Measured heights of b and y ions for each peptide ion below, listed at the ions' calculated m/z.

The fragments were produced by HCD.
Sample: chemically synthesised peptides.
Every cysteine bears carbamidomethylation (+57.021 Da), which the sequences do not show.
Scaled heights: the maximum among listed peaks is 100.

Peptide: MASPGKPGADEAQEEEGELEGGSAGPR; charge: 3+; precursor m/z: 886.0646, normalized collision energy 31
1498.648, 5 "b(15)"
1416.624, 16 "y(14)"
1287.581, 19 "y(13)"
1240.563, 9 "b(13)"
1184.038, 13 "y(24)^2"
1158.539, 36 "y(12)"
1112.504, 11 "b(12)"
1042.954, 10 "y(21)^2"
1041.467, 8 "b(11)"
1029.496, 69 "y(11)"
972.474, 20 "y(10)"
912.424, 8 "b(10)"
843.432, 68 "y(9)"
730.348, 96 "y(8)"
685.306, 6 "b(14)^2"
601.305, 100 "y(7)"
572.286, 5 "b(6)"
544.284, 13 "y(6)"
487.262, 8 "y(5)"
400.230, 7 "y(4)"
329.193, 18 "y(3)"
290.117, 21 "b(3)"
272.172, 6 "y(2)"
203.085, 24 "b(2)"

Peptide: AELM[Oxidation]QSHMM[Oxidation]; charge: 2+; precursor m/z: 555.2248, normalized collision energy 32
909.363, 36 "y(7)"
813.356, 2 "b(7)"
796.279, 61 "y(6)"
649.243, 52 "y(5)"
521.185, 35 "y(4)"
461.206, 5 "b(4)"
455.185, 27 "y(7)^2"
434.153, 25 "y(3)"
407.182, 2 "b(7)^2"
398.643, 12 "y(6)^2"
325.125, 2 "y(5)^2"
314.171, 20 "b(3)"
297.094, 25 "y(2)"
201.087, 79 "b(2)"
166.053, 100 "y(1)"

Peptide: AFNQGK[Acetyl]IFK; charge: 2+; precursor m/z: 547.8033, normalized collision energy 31
1023.562, 1 "y(8)"
876.494, 64 "y(7)"
762.451, 23 "y(6)"
634.392, 100 "y(5)"
577.371, 11 "y(4)"
518.236, 4 "b(5)"
512.285, 3 "y(8)^2"
461.214, 6 "b(4)"
438.751, 10 "y(7)^2"
401.216, 2 "b(7)^2"
381.729, 4 "y(6)^2"
333.156, 14 "b(3)"
219.113, 49 "b(2)"
147.113, 11 "y(1)"

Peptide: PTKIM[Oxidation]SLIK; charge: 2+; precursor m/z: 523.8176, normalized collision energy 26
949.575, 55 "y(8)"
900.522, 35 "b(8)"
848.527, 100 "y(7)"
787.438, 25 "b(7)"
720.432, 67 "y(6)"
607.348, 31 "y(5)"
587.322, 4 "b(5)"
475.291, 84 "y(8)^2"
460.313, 6 "y(4)"
450.765, 4 "b(8)^2"
440.287, 16 "b(4)"
424.767, 69 "y(7)^2"
394.223, 12 "b(7)^2"
327.203, 24 "b(3)"
260.197, 22 "y(2)"
199.108, 47 "b(2)"
147.113, 57 "y(1)"